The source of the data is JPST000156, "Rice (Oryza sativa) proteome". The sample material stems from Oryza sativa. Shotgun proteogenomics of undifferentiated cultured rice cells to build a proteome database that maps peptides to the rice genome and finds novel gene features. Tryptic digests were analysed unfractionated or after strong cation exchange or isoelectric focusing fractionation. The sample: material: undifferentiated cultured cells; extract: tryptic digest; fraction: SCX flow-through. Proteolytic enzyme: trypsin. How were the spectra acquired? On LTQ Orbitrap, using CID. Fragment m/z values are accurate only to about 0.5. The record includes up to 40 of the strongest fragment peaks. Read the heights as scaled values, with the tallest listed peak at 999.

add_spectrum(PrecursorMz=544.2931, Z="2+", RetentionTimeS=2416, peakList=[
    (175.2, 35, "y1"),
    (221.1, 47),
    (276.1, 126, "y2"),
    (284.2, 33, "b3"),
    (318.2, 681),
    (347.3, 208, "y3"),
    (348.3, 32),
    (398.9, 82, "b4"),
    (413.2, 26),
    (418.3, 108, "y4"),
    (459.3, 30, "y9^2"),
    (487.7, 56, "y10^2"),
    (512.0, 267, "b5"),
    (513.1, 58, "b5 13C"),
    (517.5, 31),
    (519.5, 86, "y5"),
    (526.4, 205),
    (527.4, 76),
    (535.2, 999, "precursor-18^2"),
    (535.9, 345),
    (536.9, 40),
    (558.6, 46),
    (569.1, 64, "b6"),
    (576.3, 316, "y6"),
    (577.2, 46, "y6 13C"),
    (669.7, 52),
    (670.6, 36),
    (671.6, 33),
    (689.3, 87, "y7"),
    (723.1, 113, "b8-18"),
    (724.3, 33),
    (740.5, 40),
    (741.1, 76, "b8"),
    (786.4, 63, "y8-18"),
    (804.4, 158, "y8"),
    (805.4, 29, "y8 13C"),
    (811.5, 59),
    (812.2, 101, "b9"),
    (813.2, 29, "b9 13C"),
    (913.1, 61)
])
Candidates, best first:
#1 [+42.0106]-AGLDLGTAATR 0.99
Modifications: acetylation on the N-terminus
Chemical formula: C45H78N14O17
Monoisotopic mass: 1086.5669 Da
Error: +4.3 ppm
Intensity explained: 63%
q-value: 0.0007
Neutral mass: 1086.572 Da
Residues the ladder does not order: none